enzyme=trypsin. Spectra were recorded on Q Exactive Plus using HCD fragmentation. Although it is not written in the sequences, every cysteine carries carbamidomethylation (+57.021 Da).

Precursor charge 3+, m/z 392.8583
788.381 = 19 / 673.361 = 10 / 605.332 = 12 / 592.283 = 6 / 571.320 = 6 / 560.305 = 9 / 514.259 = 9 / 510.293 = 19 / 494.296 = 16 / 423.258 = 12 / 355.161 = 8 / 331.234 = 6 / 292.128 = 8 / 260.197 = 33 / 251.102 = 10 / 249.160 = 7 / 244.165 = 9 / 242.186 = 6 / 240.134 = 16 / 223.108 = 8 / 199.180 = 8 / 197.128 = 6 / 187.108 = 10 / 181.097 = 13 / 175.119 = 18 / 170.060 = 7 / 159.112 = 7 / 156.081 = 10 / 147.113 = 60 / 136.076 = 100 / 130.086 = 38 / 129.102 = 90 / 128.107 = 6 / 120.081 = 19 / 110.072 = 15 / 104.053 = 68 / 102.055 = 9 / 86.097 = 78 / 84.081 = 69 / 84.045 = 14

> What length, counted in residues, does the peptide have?
It contains 9 residues.

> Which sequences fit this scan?
MEKDYSYLK 99%

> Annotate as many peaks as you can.
136.076: immonium Y
129.102: y1-H2O
86.097: immonium L/I
84.081: immonium K-NH3
104.053: immonium M
147.113: y1
130.086: y1-NH3
260.197: y2
788.381: y6
510.293: y4
84.045: immonium E-H2O
423.258: y3
673.361: y5
251.102: internal YS
102.055: immonium E
514.259: y8-H2O++
223.108: internal YS-CO
242.186: y2-H2O